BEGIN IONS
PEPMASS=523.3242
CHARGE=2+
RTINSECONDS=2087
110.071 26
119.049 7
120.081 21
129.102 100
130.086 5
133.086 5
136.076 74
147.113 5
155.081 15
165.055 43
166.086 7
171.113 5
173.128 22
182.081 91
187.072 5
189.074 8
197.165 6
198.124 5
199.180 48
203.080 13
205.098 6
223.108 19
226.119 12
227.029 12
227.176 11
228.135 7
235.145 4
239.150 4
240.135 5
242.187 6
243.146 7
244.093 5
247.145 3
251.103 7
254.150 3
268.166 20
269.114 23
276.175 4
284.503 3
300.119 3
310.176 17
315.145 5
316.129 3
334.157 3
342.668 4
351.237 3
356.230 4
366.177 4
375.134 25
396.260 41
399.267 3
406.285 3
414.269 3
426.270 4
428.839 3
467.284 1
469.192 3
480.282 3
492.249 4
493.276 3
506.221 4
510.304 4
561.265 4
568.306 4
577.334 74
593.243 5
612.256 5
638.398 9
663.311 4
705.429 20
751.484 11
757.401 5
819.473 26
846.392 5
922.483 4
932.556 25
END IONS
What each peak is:
| m/z | ion |
|---|---|
| 182.08 | y1 |
| 310.18 | y2 |
| 480.28 | y4 |
| 577.33 | y5 |
| 705.43 | y6 |
| 819.47 | y7 |
| 932.56 | y8 |
| 227.18 | b2 |
| 199.18 | a2 |
| 268.17 | int(PGL) |
| 356.23 | int(LNK) |
| 396.26 | int(KPGL) |
| 136.08 | immonium Y |
Peptide call: ILNKPGLKY
Match probability: 0.90
Alternative assignments: LLNKPGLKY (confidence 0.10)
The I/L forms fit the peaks equally well.
Modified residues: none | Monoisotopic mass: 1044.6332 Da | Matched intensity: 44% | Bonds covered: 7 of 8 | Residues the ladder does not order: G6-L7

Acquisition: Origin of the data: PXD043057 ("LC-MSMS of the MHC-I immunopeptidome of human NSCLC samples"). The sample originates from Homo sapiens. Proteogenomic study of the MHC class I immunopeptidome of primary non-small cell lung cancer tumors, using sample-specific RNA-seq databases to identify MHC I-associated peptides and classify them as mutated or unmutated tumor antigens. All runs are tumor samples from individual patients, some injected twice, with no treatment or control groups. Keep in mind that nobody digested this sample with a protease before measuring it. Instrument | orbitrap.